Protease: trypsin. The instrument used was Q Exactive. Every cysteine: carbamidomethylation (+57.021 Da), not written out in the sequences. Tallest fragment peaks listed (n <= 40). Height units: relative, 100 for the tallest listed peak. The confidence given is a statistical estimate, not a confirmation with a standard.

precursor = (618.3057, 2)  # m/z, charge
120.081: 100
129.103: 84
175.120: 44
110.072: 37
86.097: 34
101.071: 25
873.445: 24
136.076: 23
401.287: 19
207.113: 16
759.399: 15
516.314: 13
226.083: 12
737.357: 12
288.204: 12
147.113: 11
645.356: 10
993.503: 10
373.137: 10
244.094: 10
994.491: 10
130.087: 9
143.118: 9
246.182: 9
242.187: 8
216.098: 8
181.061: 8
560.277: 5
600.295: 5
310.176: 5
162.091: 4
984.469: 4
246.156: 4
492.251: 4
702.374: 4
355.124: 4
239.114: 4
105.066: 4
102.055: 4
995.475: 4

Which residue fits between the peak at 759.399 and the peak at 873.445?
Subtraction gives 114.046, which matches the residue mass of asparagine (N) (114.043).

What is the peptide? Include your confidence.
FSQNNEDLLR (secure)

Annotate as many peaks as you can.
mz,ion
120.081,F immonium
175.120,y1
86.097,L/I immonium
101.071,Q immonium
873.445,y7
401.287,y3
207.113,a2
759.399,y6
516.314,y4
226.083,NE-H2O internal
288.204,y2
645.356,y5
244.094,NE internal
216.098,SQ internal
984.469,y8-NH3
492.251,y8-H2O 2+
102.055,E immonium

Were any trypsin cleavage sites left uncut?
The peptide contains none.